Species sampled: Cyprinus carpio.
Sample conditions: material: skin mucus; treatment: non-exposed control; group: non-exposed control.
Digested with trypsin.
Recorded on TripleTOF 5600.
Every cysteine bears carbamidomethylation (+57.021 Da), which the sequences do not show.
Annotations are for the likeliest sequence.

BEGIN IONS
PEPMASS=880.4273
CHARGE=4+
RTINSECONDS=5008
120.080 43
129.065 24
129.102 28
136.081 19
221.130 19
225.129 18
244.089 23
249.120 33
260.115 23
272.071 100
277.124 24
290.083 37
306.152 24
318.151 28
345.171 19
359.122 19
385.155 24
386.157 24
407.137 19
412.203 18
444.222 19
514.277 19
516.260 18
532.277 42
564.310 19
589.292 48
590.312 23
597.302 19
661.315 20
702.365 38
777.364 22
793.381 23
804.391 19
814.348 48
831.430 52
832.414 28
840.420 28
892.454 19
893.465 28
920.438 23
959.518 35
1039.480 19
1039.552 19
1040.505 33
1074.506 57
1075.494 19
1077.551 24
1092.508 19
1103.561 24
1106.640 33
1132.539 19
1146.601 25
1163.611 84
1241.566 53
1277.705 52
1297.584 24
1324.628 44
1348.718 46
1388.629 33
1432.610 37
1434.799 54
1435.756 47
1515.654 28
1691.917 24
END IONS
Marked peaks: [(120.080, "imm(F)"), (129.102, "y1-H2O"), (272.071, "b2-H2O"), (290.083, "b2"), (359.122, "internal QDD"), (385.155, "b3-H2O"), (532.277, "y5"), (589.292, "y6"), (702.365, "y7"), (814.348, "b7-H2O"), (831.430, "y8"), (959.518, "y9"), (1074.506, "b9-H2O"), (1075.494, "b9-NH3"), (1092.508, "b9"), (1146.601, "y11-NH3"), (1163.611, "y11"), (1432.610, "b12-H2O"), (1691.917, "y17")]
Proposed peptides:
#1 ECLESGRLFQDDTFEASVSALGFKELGPNSSK - 90%
Modified residues: only the fixed ones; Theoretical neutral mass: 3517.6671 Da; Intensity explained: 39%; Precursor neutral mass: 3517.680 Da; Order not shown by the fragments: E1-C2, L3-F9, Q10-E15, A16-L21, G22-F23, P28-K32